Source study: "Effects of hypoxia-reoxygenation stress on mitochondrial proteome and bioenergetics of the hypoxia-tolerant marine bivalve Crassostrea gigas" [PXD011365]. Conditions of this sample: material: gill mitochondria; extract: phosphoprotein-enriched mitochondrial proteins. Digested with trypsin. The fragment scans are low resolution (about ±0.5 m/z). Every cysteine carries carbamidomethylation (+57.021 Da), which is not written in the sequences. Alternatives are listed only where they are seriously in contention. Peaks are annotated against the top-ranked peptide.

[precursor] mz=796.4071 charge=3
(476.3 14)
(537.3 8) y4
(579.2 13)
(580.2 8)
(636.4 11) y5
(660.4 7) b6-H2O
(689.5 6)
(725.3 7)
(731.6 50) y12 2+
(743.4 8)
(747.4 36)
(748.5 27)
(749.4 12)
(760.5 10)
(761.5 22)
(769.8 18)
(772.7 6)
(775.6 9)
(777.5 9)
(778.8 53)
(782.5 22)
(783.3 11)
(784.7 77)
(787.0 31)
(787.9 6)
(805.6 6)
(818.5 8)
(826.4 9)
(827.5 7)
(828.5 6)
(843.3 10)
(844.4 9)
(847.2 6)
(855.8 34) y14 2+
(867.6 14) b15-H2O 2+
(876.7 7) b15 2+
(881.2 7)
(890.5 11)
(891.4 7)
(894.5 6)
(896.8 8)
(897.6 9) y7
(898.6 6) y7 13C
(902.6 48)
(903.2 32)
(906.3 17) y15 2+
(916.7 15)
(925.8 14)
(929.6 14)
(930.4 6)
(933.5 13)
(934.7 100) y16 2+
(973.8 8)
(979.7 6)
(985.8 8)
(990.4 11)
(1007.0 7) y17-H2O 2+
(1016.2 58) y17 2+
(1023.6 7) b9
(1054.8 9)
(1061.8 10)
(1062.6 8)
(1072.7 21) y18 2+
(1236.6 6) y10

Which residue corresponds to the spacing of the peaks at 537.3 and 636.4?
Gap 99.1: valine (V), residue mass 99.1.

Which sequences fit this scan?
ENLYGTTFPKPLENFVNFTR
Reliability: secure
Could also be: none